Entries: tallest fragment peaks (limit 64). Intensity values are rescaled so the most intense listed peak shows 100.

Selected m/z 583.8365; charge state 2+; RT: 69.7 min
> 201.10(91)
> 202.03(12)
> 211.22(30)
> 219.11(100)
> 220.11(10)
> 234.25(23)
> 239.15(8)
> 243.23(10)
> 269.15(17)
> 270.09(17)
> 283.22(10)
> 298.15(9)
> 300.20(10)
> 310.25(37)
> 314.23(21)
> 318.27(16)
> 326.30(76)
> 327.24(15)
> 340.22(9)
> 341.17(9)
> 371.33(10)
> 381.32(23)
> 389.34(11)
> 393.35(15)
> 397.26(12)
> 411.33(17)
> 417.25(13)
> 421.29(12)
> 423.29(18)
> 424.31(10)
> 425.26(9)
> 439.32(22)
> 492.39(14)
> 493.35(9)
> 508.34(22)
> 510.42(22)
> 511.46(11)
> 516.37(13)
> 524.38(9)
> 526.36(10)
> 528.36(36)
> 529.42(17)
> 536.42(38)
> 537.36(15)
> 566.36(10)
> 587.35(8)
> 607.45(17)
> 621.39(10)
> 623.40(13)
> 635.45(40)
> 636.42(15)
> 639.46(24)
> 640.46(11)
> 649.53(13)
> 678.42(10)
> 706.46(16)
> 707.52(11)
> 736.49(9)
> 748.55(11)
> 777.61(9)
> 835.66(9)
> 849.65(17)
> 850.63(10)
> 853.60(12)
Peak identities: 201.10 is b(2); 219.11 is y(2); 300.20 is y(3)-H2O; 314.23 is b(3); 318.27 is y(3); 393.35 is b(4)-H2O; 411.33 is b(4); 492.39 is b(5)-H2O; 510.42 is b(5); 528.36 is y(5); 621.39 is b(6)-H2O; 639.46 is b(6); 640.46 is b(6) isotope; 736.49 is b(7); 849.65 is b(8); 850.63 is b(8) isotope; 853.60 is y(8)
Match: SLLPVEPLVAE
Probability: 0.99
Modifications: none; Chemical formula: C54H91N11O17; Theoretical neutral mass: 1165.6594 Da; Precursor mass error: -0.9 ppm; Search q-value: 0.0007; Observed mass: 1165.658 Da; Residues whose order the peaks leave open: S1-L2, A10-E11

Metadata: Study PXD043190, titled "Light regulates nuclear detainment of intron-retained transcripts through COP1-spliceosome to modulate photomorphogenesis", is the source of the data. organism=Arabidopsis thaliana. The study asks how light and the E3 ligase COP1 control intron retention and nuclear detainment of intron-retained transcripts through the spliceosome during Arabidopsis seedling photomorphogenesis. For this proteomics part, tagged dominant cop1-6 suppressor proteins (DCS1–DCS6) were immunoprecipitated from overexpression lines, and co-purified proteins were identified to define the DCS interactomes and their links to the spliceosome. The digestion used trypsin. Instrument and fragmentation method: Orbitrap Fusion, HCD. Fragment masses are of low resolution, good to about 0.5 m/z.